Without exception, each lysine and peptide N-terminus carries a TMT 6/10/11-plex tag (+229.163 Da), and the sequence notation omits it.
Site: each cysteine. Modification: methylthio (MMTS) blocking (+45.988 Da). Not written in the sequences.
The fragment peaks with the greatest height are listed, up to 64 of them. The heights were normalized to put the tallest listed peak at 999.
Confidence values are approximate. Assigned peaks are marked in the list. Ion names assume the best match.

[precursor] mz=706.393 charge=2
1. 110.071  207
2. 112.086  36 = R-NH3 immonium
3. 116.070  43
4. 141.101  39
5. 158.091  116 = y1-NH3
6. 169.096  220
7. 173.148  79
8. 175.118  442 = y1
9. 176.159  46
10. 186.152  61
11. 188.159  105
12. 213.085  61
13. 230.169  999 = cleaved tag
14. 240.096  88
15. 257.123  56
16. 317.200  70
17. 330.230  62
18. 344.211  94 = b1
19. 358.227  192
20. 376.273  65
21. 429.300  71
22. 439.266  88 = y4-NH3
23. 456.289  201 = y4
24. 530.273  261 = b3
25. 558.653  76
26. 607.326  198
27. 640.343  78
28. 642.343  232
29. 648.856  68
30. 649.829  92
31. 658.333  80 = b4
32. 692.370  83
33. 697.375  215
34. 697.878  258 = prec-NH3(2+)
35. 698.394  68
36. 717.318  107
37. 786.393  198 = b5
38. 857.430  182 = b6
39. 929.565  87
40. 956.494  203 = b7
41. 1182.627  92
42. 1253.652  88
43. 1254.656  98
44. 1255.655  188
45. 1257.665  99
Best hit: NGEQQAVPALR
Assignment confidence: 99%
PTMs: only the fixed ones
Calculated mass: 1410.7782 Da
Intensity explained: 49%

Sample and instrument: Species in the dataset: Mus musculus and Rattus norvegicus. Enzyme: trypsin. Data acquired on Q Exactive HF.